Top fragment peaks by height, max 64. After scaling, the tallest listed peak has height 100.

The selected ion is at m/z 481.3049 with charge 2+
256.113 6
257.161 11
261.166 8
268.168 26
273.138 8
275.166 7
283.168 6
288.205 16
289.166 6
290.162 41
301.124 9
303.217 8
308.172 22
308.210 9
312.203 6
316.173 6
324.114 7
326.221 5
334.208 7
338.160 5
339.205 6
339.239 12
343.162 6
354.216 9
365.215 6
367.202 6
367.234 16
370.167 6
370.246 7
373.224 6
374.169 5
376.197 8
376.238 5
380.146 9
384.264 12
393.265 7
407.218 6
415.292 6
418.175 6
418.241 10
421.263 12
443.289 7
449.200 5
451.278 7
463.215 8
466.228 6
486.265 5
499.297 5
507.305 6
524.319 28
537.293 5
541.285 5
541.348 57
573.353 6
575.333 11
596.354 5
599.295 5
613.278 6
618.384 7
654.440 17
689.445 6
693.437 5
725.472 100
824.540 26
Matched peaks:
541.348  y5
654.440  y6 +L
725.472  y7 +A
824.540  y8 +V
308.172  b3 +HVA
421.263  b4 +L
575.333  b6 +PG
257.161  y2-NH3
370.246  y3-NH3
524.319  y5-NH3
290.162  b3-H2O
393.265  a4
268.168  LPG internal
339.205  ALPG internal
367.234  PGLV internal
Possible peptides:
1. HVALPGLVR [0.99]
PTMs: none | Formula: C44H76N14O10 | Precursor error: +8.7 ppm | Matched intensity: 54% | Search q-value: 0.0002 | Precursor neutral mass: 960.595 Da

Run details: The sample was prepared from Hordeum vulgare. Sample conditions: strain: Morex. The proteins underwent trypsin digestion. The measurements were made on maXis.